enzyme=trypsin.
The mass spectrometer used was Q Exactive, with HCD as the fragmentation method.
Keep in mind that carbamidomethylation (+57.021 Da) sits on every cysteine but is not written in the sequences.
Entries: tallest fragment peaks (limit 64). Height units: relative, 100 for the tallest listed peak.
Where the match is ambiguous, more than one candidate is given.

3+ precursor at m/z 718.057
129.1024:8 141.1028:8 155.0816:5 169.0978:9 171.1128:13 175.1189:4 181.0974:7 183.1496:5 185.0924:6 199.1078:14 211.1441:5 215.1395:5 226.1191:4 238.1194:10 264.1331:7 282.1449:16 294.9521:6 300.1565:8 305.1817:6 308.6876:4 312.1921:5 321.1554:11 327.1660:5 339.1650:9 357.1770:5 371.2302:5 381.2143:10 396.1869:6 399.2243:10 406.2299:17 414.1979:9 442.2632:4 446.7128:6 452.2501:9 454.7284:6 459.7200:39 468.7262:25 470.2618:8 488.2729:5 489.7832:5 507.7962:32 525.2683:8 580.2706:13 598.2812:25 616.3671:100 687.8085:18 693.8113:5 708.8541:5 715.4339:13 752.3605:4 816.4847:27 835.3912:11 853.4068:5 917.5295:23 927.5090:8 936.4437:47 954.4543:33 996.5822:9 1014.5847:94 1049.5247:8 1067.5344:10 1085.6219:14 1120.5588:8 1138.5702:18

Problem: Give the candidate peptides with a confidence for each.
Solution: PAGTSPSPGTTLAPTTVPITSAK 0.99

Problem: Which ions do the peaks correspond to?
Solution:
m/z 305.1817: y3 +SAK
m/z 406.2299: y4 +T
m/z 616.3671: y6 +PI
m/z 308.6876: y6(2+)
m/z 715.4339: y7 +V
m/z 816.4847: y8 +T
m/z 917.5295: y9 +T
m/z 1014.5847: y10 +P
m/z 507.7962: y10(2+)
m/z 1085.6219: y11 +A
m/z 169.0978: b2 +PA
m/z 226.1191: b3 +G
m/z 327.1660: b4 +T
m/z 414.1979: b5 +S
m/z 598.2812: b7 +PS
m/z 752.3605: b9 +PG
m/z 853.4068: b10 +T
m/z 954.4543: b11 +T
m/z 1067.5344: b12 +L
m/z 1138.5702: b13 +A
m/z 129.1024: y1-H2O
m/z 996.5822: y10-H2O
m/z 396.1869: b5-H2O
m/z 580.2706: b7-H2O
m/z 835.3912: b10-H2O
m/z 936.4437: b11-H2O
m/z 1049.5247: b12-H2O
m/z 1120.5588: b13-H2O
m/z 141.1028: a2
m/z 155.0816: int(PG)
m/z 171.1128: int(PT-CO)
m/z 181.0974: int(PT-H2O)
m/z 183.1496: int(PI-CO)
m/z 185.0924: int(SP)
m/z 199.1078: int(PT)
m/z 211.1441: int(PI)
m/z 215.1395: int(TL)
m/z 264.1331: int(PSP-H2O)
m/z 282.1449: int(PSP)
m/z 300.1565: int(PTT)
m/z 312.1921: int(PIT)
m/z 339.1650: int(PSPG)
m/z 357.1770: int(PGTT)
m/z 399.2243: int(PTTV)
m/z 470.2618: int(PGTTL)

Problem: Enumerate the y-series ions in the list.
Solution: y3, y4, y6, y7, y8, y9, y10 and y11.

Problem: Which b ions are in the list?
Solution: b2, b3, b4, b5, b7, b9, b10, b11, b12 and b13.

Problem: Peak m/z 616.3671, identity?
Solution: The m/z 616.3671 peak is y6, meaning the last 6 residues (PITSAK), charge 1+.

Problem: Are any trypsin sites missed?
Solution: No.